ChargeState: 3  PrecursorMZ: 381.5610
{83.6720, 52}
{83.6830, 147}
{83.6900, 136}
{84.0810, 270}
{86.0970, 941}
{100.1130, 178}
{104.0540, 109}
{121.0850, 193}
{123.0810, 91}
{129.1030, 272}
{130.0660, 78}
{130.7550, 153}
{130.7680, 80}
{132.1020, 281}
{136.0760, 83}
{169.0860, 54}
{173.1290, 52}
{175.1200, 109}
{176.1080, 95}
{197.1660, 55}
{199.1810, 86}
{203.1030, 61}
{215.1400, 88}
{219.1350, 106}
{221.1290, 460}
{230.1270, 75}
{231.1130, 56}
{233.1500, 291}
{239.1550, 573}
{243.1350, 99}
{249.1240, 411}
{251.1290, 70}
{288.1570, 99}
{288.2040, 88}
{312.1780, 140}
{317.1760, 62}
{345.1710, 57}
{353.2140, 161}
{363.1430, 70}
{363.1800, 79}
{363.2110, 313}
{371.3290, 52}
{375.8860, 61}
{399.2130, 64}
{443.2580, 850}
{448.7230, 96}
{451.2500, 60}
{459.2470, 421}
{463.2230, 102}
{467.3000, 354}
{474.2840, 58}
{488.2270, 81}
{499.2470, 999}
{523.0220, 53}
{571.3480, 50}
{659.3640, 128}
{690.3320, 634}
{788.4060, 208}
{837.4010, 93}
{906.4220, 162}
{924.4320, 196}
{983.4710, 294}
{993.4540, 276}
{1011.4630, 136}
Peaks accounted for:
- y1 +R, 175.12
- y2 +H, 312.18
- y3 +F, 459.25
- y3 2+, 230.13
- y5 +SI, 659.36
- y6 +E, 788.41
- y7 2+ +L, 451.25
- b5, 571.35
- p-NH3 3+, 375.89
- immonium K-NH3, 84.08
- immonium L/I, 86.10
Sequences that fit:
#1 KLLESIFHR (very strong, 99%)
Calculated monoisotopic mass: 1141.6608 Da | Cleavages seen: 7 of 8 | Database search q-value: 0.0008 | Source protein: Ubiquitin-conjugating enzyme E2 Q1 (UBE2Q1, Q7Z7E8) | Residues: 46-54 | Protein's organism: Homo sapiens | Residues the ladder does not order: K1-L2

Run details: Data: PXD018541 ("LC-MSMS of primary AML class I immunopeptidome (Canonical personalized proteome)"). The sample analysed here came from Homo sapiens. Sample conditions: material: xenograft tumor from NSG mouse; clinical group: acute myeloid leukemia; extract: MHC class I peptides. Enzyme: none (no digestion step). Analysis was carried out on Q Exactive HF.